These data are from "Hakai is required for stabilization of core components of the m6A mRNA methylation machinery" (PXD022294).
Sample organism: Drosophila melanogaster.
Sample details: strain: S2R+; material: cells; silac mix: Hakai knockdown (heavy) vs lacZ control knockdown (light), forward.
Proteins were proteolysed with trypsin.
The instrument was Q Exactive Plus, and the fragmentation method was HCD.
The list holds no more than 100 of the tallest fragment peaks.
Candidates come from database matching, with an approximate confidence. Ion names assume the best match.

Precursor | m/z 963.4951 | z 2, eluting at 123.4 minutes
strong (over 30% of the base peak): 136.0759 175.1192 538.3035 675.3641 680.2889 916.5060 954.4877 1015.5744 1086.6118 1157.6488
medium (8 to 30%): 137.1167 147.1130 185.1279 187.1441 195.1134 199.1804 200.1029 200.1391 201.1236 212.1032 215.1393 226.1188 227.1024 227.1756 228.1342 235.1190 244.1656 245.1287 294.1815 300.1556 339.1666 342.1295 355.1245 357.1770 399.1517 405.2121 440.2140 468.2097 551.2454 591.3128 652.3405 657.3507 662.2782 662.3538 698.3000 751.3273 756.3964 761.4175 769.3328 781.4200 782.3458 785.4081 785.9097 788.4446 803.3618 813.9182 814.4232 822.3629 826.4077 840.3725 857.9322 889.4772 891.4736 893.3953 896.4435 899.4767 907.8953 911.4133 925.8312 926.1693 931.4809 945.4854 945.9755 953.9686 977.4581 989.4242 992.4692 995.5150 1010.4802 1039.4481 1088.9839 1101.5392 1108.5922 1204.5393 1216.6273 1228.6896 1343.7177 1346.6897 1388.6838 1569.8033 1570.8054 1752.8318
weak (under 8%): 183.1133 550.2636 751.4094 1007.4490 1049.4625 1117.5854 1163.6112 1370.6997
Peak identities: y_1 +K 147.1130; y_2 +F 294.1815; y_4 +PF 538.3035; y_5 +H 675.3641; y_6 +I 788.4446; y_7 +Q 916.5060; y_8 +V 1015.5744; y_9 +A 1086.6118; y_10 +A 1157.6488; y_11 +A 1228.6896; y_12 +D 1343.7177; y_14 +PE 1569.8033; y_14^2 785.4081; y_15^2 +G 813.9182; b_3 +(+42.01)-LGS 300.1556; b_4 +G 357.1770; b_7 +PED 698.3000; b_8 +A 769.3328; b_9 +A 840.3725; b_10 +A 911.4133; b_11 +V 1010.4802; b_14 +QIH 1388.6838; y_7-17 899.4767; b_2-18 195.1134; b_4-18 339.1666; b_7-18 680.2889; b_8-18 751.3273; b_9-18 822.3629; b_10-18 893.3953; b_11-18 992.4692; a_2 185.1279; precursor-18^2 954.4877; internal VQ-28 200.1391; internal PE 227.1024; internal VQ 228.1342; internal HP 235.1190; internal PF 245.1287; internal PED 342.1295; internal GPED 399.1517; y_14^2+i 785.9097; y_15^2+i 814.4232; y_14+i 1570.8054
Peptide candidates:
- (+42.01)-LGSGPEDAAAVQIHPFFK, leaning